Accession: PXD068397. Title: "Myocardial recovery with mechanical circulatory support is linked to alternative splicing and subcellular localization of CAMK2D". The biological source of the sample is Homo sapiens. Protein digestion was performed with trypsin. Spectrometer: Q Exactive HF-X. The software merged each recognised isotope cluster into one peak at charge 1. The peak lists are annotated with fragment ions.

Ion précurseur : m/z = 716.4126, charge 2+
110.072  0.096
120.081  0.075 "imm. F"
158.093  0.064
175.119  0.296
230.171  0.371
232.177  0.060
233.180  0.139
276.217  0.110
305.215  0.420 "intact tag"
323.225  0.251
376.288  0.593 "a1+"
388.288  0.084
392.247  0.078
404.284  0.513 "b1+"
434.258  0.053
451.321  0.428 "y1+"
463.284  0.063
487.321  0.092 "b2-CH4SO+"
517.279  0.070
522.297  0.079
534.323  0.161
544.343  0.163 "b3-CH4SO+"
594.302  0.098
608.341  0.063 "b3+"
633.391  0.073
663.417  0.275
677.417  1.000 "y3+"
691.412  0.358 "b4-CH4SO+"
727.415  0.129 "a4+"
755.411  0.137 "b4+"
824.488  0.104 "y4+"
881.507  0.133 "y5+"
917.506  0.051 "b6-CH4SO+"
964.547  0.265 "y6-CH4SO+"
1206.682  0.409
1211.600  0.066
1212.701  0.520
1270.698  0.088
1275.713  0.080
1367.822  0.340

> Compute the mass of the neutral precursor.
1430.811 Da, found by subtracting 1.00728 from the m/z and multiplying the difference by 2.

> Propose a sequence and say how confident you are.
[TMTpro]-VM[Oxidation]GFPEK[TMTpro]
Assignment confidence: 99%

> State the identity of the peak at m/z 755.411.
That peak, m/z 755.411, is b4+: the first 4 residues (VMGF), charge 1+.

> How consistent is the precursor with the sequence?
theoretical_mz=716.4117; error=+1.2 ppm.

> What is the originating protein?
Intermembrane lipid transfer protein VPS13C (VPS13C, Q709C8), residues 2444 to 2450.